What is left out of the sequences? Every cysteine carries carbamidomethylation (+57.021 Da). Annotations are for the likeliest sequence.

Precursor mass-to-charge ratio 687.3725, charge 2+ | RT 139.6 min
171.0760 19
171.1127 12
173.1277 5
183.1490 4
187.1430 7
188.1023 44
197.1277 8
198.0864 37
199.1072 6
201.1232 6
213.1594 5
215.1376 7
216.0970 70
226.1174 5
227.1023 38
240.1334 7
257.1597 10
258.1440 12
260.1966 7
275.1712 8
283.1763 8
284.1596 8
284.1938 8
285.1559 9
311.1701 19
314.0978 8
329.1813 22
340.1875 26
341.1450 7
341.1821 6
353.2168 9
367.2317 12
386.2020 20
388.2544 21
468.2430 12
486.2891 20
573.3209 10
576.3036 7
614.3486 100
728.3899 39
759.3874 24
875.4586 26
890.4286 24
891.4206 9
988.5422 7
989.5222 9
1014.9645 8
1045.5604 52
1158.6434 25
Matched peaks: 171.1127: LG internal, 187.1430: TL-CO internal, 188.1023: a2+, 197.1277: TL-H2O internal, 198.0864: b2-H2O+, 199.1072: PE-CO internal, 215.1376: TL internal, 216.0970: b2+, 227.1023: PE internal, 257.1597: y2-H2O+, 258.1440: y2-NH3+, 275.1712: y2+, 284.1938: LGL internal, 311.1701: b3-H2O+, 329.1813: b3+, 340.1875: PEL internal, 341.1450: NPE internal, 386.2020: b4+, 388.2544: y3+, 468.2430: PELQ internal, 614.3486: y5+, 728.3899: y6+, 875.4586: y7+, 988.5422: y8+, 1045.5604: y9+, 1158.6434: y10+
Best hit: NTLGLFNPELQK
Probability: 99%
PTMs: none | Chemical formula: C62H100N16O19 | Calculated mass: 1372.7351 Da | Error: -3.4 ppm | Bonds covered: 8 of 11 | Observed mass: 1372.730 Da | Order taken from the database: N1-T2, P8-E9, Q11-K12

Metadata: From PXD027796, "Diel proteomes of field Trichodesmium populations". Recorded for this sample: organism: Trichodesmium; material: colonies of mixed morphology; setting: open ocean surface, subtropical Atlantic; extract: SDS protein extract, tryptic digest. The protease here was trypsin. Acquisition was done on Q Exactive HF.